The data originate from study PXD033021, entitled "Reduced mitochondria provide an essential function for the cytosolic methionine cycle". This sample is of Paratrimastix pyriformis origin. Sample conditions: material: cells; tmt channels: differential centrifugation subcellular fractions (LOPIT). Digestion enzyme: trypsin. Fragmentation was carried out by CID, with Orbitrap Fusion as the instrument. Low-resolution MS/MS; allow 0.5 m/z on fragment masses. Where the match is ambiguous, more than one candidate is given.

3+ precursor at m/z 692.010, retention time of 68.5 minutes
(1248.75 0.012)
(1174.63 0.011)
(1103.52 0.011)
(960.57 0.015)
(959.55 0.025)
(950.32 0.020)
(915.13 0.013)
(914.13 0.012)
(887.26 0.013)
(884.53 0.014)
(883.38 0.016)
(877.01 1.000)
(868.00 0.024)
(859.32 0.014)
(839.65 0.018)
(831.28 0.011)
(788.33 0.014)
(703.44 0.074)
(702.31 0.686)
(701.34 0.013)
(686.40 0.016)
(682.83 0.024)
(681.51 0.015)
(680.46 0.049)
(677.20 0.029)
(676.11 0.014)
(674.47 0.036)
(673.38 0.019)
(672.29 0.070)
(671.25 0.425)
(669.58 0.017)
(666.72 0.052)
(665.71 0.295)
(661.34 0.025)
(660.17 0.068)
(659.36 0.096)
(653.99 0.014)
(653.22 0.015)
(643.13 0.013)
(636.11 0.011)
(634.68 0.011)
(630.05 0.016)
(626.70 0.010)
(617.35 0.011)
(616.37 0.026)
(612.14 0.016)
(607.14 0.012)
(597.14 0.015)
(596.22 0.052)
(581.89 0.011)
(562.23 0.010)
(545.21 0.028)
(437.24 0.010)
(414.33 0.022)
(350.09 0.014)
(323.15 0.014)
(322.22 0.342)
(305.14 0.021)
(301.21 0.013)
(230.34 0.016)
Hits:
* [TMT6plex]-ALMAAC[Carbamidomethyl]TSRPDPHDFR, probability 99%
Modified residues: a TMT 6/10/11-plex tag on the N-terminus and carbamidomethylation on C6 | Elemental formula: C85[13C]4H141N26[15N]O26S2 | Share of listed intensity explained: 70% | From protein: formate--tetrahydrofolate ligase (PAPYR_5307, A0ABQ8UMU2) | Position in protein: 501-516 | Organism: Paratrimastix pyriformis | Neutral mass: 2073.008 Da | Order not fixed by the main ion series: A1-L2, A5-R9, P10-D11, P12-D14, F15-R16
Ions assigned:
877.01 → b14(2+)
702.31 → b11(2+)
671.25 → y5
322.22 → y2
659.36 → a5
672.29 → y5 isotope
596.22 → b9(2+)
545.21 → b3
616.37 → b4
868.00 → b14-18(2+)
414.33 → b2
305.14 → y2-17
617.35 → b4 isotope